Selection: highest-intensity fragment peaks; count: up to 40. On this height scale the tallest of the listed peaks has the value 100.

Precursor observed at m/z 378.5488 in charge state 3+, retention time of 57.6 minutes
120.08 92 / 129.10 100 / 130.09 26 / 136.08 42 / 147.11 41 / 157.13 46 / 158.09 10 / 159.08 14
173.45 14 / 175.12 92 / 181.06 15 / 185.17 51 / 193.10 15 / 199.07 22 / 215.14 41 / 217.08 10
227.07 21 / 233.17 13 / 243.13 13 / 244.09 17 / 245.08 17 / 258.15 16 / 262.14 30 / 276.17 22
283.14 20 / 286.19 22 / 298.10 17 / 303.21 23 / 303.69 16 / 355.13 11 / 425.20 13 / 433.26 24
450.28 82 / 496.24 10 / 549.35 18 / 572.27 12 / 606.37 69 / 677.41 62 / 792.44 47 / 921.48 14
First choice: VLEDAGVFKR (firm)
PTMs: none; Monoisotopic mass: 1132.6241 Da; Precursor error: +0.5 ppm; Bond coverage: 8 of 9; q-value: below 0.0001; Species: Fusobacterium nucleatum; Residues whose order the peaks leave open: V1-L2
Ions assigned: {"175.12": "y1", "303.21": "y2", "450.28": "y3", "549.35": "y4", "606.37": "y5", "303.69": "y5(2+)", "677.41": "y6", "792.44": "y7", "921.48": "y8", "158.09": "y1-NH3", "286.19": "y2-NH3", "433.26": "y3-NH3", "185.17": "a2", "215.14": "internal LE-CO", "217.08": "internal ED-CO", "227.07": "internal ED-H2O", "243.13": "internal LE", "244.09": "internal DAG", "245.08": "internal ED", "276.17": "internal FK", "120.08": "imm F"}

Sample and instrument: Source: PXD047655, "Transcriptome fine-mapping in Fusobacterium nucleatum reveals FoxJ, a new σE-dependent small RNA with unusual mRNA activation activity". The origin of the sample is Fusobacterium nucleatum subsp. nucleatum ATCC 23726. Gel band excision with in-gel trypsin digestion, or reduction/alkylation, acetone precipitation, Lys-C/trypsin digestion of total protein; nanoLC-MS/MS on Orbitrap Fusion ETD with EASY-nLC 1000; MaxQuant label-free quantification. The sample: strain: ATCC 23726; material: cells; genome: NZ_CP028109.1. Proteins were cut into peptides with trypsin. Spectra were acquired by HCD fragmentation; the instrument was Orbitrap Fusion.